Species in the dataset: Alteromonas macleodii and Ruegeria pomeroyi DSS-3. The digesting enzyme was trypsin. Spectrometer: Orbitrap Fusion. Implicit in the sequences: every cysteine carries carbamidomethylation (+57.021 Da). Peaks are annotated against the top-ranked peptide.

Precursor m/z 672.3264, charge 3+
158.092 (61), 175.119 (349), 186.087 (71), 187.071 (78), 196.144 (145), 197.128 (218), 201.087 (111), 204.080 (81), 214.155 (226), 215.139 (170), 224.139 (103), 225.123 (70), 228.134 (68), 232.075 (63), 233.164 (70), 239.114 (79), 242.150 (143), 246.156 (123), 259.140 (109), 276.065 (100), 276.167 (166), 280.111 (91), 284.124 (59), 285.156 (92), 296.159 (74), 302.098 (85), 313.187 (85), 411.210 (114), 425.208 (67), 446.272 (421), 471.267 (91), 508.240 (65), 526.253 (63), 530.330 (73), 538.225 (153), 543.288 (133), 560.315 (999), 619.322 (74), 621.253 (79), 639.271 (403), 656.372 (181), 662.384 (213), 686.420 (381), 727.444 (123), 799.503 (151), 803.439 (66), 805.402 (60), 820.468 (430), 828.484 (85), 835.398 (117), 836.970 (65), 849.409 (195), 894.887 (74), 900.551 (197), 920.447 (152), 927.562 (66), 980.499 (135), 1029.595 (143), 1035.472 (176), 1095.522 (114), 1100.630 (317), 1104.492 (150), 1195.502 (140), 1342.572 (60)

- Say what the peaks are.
  y1-NH3 at 158.092 | y1 at 175.119 | int. GE at 187.071 | int. IT-H2O at 197.128 | int. IT at 215.139 | int. LN at 228.134 | int. HT at 239.114 | y2-NH3 at 259.140 | int. DC at 276.065 | y2 at 276.167 | int. LNG at 285.156 | b3 at 302.098 | b8++ at 425.208 | y4 at 446.272 | b5 at 538.225 | y5-NH3 at 543.288 | y5 at 560.315 | b6 at 639.271 | y6-NH3 at 656.372 | y7-NH3 at 803.439 | y7 at 820.468 | b8 at 849.409 | b9 at 920.447 | y8 at 980.499 | b10 at 1035.472 | y9 at 1095.522 | b11 at 1195.502 | b12 at 1342.572

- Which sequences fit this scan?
  DGEVHTPLADCFLNGITR 0.99

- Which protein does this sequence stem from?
  Branched-chain-amino-acid aminotransferase (ilvE, Q5LX36, Ruegeria pomeroyi), residues 202 to 219.

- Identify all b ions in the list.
  b3, b5, b6, b8, b9, b10, b11 and b12.

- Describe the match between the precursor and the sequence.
  Error -0.2 ppm vs. calculated m/z 672.3266.

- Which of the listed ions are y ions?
  y1, y2, y4, y5, y7, y8 and y9.